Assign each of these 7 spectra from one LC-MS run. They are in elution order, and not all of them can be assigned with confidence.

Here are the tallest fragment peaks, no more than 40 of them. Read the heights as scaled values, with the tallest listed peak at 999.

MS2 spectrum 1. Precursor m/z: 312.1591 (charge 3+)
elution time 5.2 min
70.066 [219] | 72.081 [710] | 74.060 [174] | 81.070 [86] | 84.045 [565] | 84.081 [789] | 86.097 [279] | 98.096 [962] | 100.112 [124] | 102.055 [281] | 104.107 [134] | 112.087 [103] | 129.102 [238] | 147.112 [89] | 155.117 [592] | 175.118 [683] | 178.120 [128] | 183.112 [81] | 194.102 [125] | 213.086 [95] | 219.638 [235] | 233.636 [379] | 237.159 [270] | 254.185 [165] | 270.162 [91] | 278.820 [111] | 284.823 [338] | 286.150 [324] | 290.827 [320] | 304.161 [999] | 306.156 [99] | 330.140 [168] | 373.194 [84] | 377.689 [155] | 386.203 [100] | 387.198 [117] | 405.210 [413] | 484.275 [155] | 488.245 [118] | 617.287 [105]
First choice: (+26)-VKEM(ox)TER
Assignment confidence: 75%
What each peak is:
70.066 [219] <unknown> | 72.081 [710] <imm(V)> | 74.060 [174] <imm(T)> | 81.070 [86] <unknown> | 84.045 [565] <imm(E-H2O)> | 84.081 [789] <imm(K-NH3)> | 86.097 [279] <unknown> | 98.096 [962] <a1> | 100.112 [124] <unknown> | 102.055 [281] <imm(E)> | 104.107 [134] <unknown> | 112.087 [103] <imm(R-NH3)> | 129.102 [238] <unknown> | 147.112 [89] <unknown> | 155.117 [592] <unknown> | 175.118 [683] <y1> | 178.120 [128] <unknown> | 183.112 [81] <b3-H2O(2+)> | 194.102 [125] <y3-H2O(2+)> | 213.086 [95] <unknown> | 219.638 [235] <unknown> | 233.636 [379] <unknown> | 237.159 [270] <b2-NH3> | 254.185 [165] <b2> | 270.162 [91] <unknown> | 278.820 [111] <unknown> | 284.823 [338] <unknown> | 286.150 [324] <y2-H2O> | 290.827 [320] <p-CH4SO(3+)> | 304.161 [999] <y2> | 306.156 [99] <p-H2O(3+)> | 330.140 [168] <unknown> | 373.194 [84] <unknown> | 377.689 [155] <unknown> | 386.203 [100] <unknown> | 387.198 [117] <y3-H2O> | 405.210 [413] <y3> | 484.275 [155] <unknown> | 488.245 [118] <y4-CH4SO> | 617.287 [105] <y5-CH4SO>

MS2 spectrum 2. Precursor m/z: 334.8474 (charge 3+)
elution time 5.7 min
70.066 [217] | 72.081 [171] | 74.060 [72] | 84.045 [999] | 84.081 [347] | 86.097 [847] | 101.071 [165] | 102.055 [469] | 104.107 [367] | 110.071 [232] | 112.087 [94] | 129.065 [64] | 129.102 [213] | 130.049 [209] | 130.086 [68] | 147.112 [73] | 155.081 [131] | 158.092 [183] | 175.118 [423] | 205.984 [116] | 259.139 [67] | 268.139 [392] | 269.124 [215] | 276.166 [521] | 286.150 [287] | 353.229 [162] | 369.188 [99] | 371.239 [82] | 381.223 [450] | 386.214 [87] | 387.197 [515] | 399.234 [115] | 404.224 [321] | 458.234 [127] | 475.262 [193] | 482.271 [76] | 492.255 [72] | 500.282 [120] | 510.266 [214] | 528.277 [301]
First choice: ERLEAQTR
Assignment confidence: 99%
What each peak is:
70.066 [217] <unknown> | 72.081 [171] <unknown> | 74.060 [72] <imm(T)> | 84.045 [999] <imm(E-H2O)> | 84.081 [347] <unknown> | 86.097 [847] <imm(L/I)> | 101.071 [165] <imm(Q)> | 102.055 [469] <a1> | 104.107 [367] <unknown> | 110.071 [232] <unknown> | 112.087 [94] <imm(R-NH3)> | 129.065 [64] <unknown> | 129.102 [213] <unknown> | 130.049 [209] <unknown> | 130.086 [68] <unknown> | 147.112 [73] <unknown> | 155.081 [131] <unknown> | 158.092 [183] <y1-NH3> | 175.118 [423] <y1> | 205.984 [116] <unknown> | 259.139 [67] <y2-NH3> | 268.139 [392] <b2-H2O> | 269.124 [215] <b2-NH3> | 276.166 [521] <y2> | 286.150 [287] <b2> | 353.229 [162] <unknown> | 369.188 [99] <unknown> | 371.239 [82] <a3> | 381.223 [450] <b3-H2O> | 386.214 [87] <y3-H2O> | 387.197 [515] <y3-NH3> | 399.234 [115] <b3> | 404.224 [321] <y3> | 458.234 [127] <y4-NH3> | 475.262 [193] <y4> | 482.271 [76] <unknown> | 492.255 [72] <unknown> | 500.282 [120] <a4> | 510.266 [214] <b4-H2O> | 528.277 [301] <b4>

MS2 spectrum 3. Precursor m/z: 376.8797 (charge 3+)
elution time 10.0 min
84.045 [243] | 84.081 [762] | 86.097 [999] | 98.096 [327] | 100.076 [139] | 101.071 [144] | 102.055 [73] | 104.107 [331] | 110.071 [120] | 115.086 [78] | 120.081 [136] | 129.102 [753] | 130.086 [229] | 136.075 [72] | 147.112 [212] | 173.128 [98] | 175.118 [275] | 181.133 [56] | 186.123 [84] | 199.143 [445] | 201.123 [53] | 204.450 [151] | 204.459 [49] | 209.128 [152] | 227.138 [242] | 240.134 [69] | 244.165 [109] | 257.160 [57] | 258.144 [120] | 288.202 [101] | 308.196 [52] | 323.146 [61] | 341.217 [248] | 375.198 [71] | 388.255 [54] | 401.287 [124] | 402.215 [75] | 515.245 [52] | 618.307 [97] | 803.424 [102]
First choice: (+26)-VTVGKDDIQK
Assignment confidence: 80%
What each peak is:
84.045 [243] <imm(Q-NH3)> | 84.081 [762] <imm(K-NH3)> | 86.097 [999] <imm(L/I)> | 98.096 [327] <a1> | 100.076 [139] <unknown> | 101.071 [144] <imm(Q)> | 102.055 [73] <unknown> | 104.107 [331] <unknown> | 110.071 [120] <unknown> | 115.086 [78] <unknown> | 120.081 [136] <unknown> | 129.102 [753] <y1-H2O> | 130.086 [229] <y1-NH3> | 136.075 [72] <unknown> | 147.112 [212] <y1> | 173.128 [98] <internal TV-CO> | 175.118 [275] <unknown> | 181.133 [56] <unknown> | 186.123 [84] <internal GK> | 199.143 [445] <a2> | 201.123 [53] <internal TV> | 204.450 [151] <unknown> | 204.459 [49] <unknown> | 209.128 [152] <b2-H2O> | 227.138 [242] <b2> | 240.134 [69] <unknown> | 244.165 [109] <unknown> | 257.160 [57] <y2-H2O> | 258.144 [120] <y2-NH3> | 288.202 [101] <unknown> | 308.196 [52] <b3-H2O> | 323.146 [61] <unknown> | 341.217 [248] <unknown> | 375.198 [71] <unknown> | 388.255 [54] <y3> | 401.287 [124] <unknown> | 402.215 [75] <y7(2+)> | 515.245 [52] <unknown> | 618.307 [97] <y5> | 803.424 [102] <y7>

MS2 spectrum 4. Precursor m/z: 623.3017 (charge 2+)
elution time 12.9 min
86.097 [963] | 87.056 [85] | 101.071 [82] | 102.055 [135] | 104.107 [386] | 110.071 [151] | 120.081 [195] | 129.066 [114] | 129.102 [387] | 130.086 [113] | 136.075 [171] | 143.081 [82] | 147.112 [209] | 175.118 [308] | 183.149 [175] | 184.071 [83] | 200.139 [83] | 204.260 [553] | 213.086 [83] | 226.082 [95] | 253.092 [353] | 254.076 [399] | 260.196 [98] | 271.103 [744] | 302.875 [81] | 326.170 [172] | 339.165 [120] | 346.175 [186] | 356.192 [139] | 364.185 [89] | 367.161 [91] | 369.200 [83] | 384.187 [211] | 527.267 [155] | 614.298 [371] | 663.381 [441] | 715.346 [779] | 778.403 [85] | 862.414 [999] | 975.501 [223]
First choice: (ac)-NNLFTSSAGHR
Assignment confidence: 60%
What each peak is:
86.097 [963] <imm(L/I)> | 87.056 [85] <imm(N)> | 101.071 [82] <unknown> | 102.055 [135] <unknown> | 104.107 [386] <unknown> | 110.071 [151] <imm(H)> | 120.081 [195] <imm(F)> | 129.066 [114] <a1> | 129.102 [387] <unknown> | 130.086 [113] <unknown> | 136.075 [171] <unknown> | 143.081 [82] <unknown> | 147.112 [209] <unknown> | 175.118 [308] <y1> | 183.149 [175] <unknown> | 184.071 [83] <unknown> | 200.139 [83] <unknown> | 204.260 [553] <unknown> | 213.086 [83] <unknown> | 226.082 [95] <unknown> | 253.092 [353] <b2-H2O> | 254.076 [399] <b2-NH3> | 260.196 [98] <unknown> | 271.103 [744] <b2> | 302.875 [81] <unknown> | 326.170 [172] <unknown> | 339.165 [120] <unknown> | 346.175 [186] <unknown> | 356.192 [139] <a3> | 364.185 [89] <unknown> | 367.161 [91] <b3-NH3> | 369.200 [83] <y3> | 384.187 [211] <b3> | 527.267 [155] <y5> | 614.298 [371] <y6> | 663.381 [441] <unknown> | 715.346 [779] <y7> | 778.403 [85] <unknown> | 862.414 [999] <y8> | 975.501 [223] <y9>

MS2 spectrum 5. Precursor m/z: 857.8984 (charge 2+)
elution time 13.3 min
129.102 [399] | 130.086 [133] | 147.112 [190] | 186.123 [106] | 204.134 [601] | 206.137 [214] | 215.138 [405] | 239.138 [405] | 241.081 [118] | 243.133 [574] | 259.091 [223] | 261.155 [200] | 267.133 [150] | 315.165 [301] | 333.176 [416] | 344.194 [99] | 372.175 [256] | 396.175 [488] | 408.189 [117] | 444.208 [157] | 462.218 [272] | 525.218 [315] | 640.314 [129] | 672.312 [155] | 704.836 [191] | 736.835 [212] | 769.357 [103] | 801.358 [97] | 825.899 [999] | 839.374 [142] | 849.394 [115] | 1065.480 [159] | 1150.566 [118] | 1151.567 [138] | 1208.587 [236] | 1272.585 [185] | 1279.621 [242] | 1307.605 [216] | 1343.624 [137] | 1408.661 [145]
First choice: LEEAGGATSVQIEM(ox)NK plus a sodium ion in place of a proton (+21.982 Da), site not determined
Assignment confidence: 90%
What each peak is:
129.102 [399] <y1-H2O> | 130.086 [133] <y1-NH3> | 147.112 [190] <y1> | 186.123 [106] <unknown> | 204.134 [601] <unknown> | 206.137 [214] <unknown> | 215.138 [405] <a2> | 239.138 [405] <unknown> | 241.081 [118] <unknown> | 243.133 [574] <b2> | 259.091 [223] <unknown> | 261.155 [200] <y2> | 267.133 [150] <unknown> | 315.165 [301] <internal SVQ> | 333.176 [416] <unknown> | 344.194 [99] <y3-CH4SO> | 372.175 [256] <b3> | 396.175 [488] <unknown> | 408.189 [117] <y3> | 444.208 [157] <unknown> | 462.218 [272] <unknown> | 525.218 [315] <unknown> | 640.314 [129] <unknown> | 672.312 [155] <unknown> | 704.836 [191] <y14-CH4SO(2+)> | 736.835 [212] <y14(2+)> | 769.357 [103] <y15-CH4SO(2+)> | 801.358 [97] <y15(2+)> | 825.899 [999] <p-CH4SO(2+)> | 839.374 [142] <unknown> | 849.394 [115] <unknown> | 1065.480 [159] <unknown> | 1150.566 [118] <unknown> | 1151.567 [138] <y11-CH4SO> | 1208.587 [236] <y12-CH4SO> | 1272.585 [185] <y12> | 1279.621 [242] <y13-CH4SO> | 1307.605 [216] <b13> | 1343.624 [137] <y13> | 1408.661 [145] <y14-CH4SO>

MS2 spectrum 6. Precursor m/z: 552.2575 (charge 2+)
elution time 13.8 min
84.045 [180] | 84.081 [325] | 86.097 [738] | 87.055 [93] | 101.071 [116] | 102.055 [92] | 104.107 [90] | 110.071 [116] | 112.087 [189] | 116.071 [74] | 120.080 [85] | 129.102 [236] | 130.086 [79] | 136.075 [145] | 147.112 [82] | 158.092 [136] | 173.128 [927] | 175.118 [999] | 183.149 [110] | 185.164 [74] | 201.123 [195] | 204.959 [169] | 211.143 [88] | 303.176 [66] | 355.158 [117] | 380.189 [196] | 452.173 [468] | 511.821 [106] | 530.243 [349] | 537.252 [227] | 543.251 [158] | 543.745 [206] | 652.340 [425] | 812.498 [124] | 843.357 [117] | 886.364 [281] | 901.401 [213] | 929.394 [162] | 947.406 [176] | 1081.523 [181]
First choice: SLNDFTTQR with a sodium ion in place of a proton (+21.982 Da); the site is not settled
Assignment confidence: 90%
What each peak is:
84.045 [180] <imm(Q-NH3)> | 84.081 [325] <unknown> | 86.097 [738] <imm(L/I)> | 87.055 [93] <imm(N)> | 101.071 [116] <imm(Q)> | 102.055 [92] <unknown> | 104.107 [90] <unknown> | 110.071 [116] <unknown> | 112.087 [189] <imm(R-NH3)> | 116.071 [74] <unknown> | 120.080 [85] <imm(F)> | 129.102 [236] <unknown> | 130.086 [79] <unknown> | 136.075 [145] <unknown> | 147.112 [82] <unknown> | 158.092 [136] <y1-NH3> | 173.128 [927] <a2> | 175.118 [999] <y1> | 183.149 [110] <unknown> | 185.164 [74] <unknown> | 201.123 [195] <b2> | 204.959 [169] <unknown> | 211.143 [88] <unknown> | 303.176 [66] <y2> | 355.158 [117] <unknown> | 380.189 [196] <unknown> | 452.173 [468] <b4> | 511.821 [106] <unknown> | 530.243 [349] <unknown> | 537.252 [227] <unknown> | 543.251 [158] <p-H2O(2+)> | 543.745 [206] <p-NH3(2+)> | 652.340 [425] <y5> | 812.498 [124] <unknown> | 843.357 [117] <unknown> | 886.364 [281] <y7-NH3> | 901.401 [213] <a8> | 929.394 [162] <b8> | 947.406 [176] <unknown> | 1081.523 [181] <unknown>

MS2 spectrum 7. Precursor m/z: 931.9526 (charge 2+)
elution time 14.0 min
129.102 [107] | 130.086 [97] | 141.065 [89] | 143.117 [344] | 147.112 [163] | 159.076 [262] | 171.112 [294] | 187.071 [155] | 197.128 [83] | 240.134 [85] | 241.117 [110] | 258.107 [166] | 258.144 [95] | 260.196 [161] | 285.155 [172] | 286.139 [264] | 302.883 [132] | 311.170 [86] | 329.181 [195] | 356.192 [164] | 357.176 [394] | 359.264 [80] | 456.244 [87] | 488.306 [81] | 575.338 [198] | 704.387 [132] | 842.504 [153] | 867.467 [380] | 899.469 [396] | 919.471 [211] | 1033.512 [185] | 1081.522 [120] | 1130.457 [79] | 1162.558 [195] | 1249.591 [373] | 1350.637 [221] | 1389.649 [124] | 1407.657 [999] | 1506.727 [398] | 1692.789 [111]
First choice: AVN(deam)AVGTSENSQESEVIK
Assignment confidence: 95%
What each peak is:
129.102 [107] <y1-H2O> | 130.086 [97] <y1-NH3> | 141.065 [89] <internal GT-H2O> | 143.117 [344] <a2> | 147.112 [163] <y1> | 159.076 [262] <internal GT> | 171.112 [294] <b2> | 187.071 [155] <internal N(deam)A> | 197.128 [83] <unknown> | 240.134 [85] <unknown> | 241.117 [110] <unknown> | 258.107 [166] <internal QE> | 258.144 [95] <a3> | 260.196 [161] <y2> | 285.155 [172] <unknown> | 286.139 [264] <b3> | 302.883 [132] <unknown> | 311.170 [86] <unknown> | 329.181 [195] <a4> | 356.192 [164] <unknown> | 357.176 [394] <b4> | 359.264 [80] <y3> | 456.244 [87] <b5> | 488.306 [81] <y4> | 575.338 [198] <y5> | 704.387 [132] <y6> | 842.504 [153] <unknown> | 867.467 [380] <unknown> | 899.469 [396] <unknown> | 919.471 [211] <y8> | 1033.512 [185] <y9> | 1081.522 [120] <unknown> | 1130.457 [79] <unknown> | 1162.558 [195] <y10> | 1249.591 [373] <y11> | 1350.637 [221] <y12> | 1389.649 [124] <y13-H2O> | 1407.657 [999] <y13> | 1506.727 [398] <y14> | 1692.789 [111] <y16>

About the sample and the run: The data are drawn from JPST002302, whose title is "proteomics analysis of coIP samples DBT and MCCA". The sample is from Mus musculus. Experimental condition: genotype: wild type; treatment: anti-MCCA antibody pull-down. The peptides result from digestion with trypsin. Acquisition details: instrument Q Exactive, fragmentation HCD.